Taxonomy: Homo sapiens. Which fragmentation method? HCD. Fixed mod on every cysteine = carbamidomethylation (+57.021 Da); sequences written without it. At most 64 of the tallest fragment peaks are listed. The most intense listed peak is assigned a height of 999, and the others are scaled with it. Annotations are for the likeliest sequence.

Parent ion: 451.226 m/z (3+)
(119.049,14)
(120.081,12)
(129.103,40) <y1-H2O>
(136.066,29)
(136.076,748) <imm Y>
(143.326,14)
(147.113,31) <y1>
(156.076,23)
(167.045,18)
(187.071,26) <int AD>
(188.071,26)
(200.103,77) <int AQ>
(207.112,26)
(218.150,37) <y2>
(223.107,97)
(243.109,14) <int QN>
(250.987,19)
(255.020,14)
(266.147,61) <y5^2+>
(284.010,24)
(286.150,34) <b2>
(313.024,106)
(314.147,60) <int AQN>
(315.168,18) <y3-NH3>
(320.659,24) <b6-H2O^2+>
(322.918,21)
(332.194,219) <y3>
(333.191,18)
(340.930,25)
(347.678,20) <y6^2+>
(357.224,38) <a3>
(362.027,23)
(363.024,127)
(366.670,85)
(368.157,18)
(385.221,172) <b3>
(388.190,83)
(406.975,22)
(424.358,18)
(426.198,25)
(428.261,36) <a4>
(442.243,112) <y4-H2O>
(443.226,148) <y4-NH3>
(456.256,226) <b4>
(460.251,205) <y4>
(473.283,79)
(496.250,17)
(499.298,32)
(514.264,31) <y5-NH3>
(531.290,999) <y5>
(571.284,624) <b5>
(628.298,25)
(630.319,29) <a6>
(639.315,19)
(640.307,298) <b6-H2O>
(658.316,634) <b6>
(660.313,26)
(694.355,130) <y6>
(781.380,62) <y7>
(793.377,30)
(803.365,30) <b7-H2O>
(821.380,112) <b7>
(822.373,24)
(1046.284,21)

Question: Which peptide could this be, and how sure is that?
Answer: REVADSYAQNAK
Estimated confidence: almost certain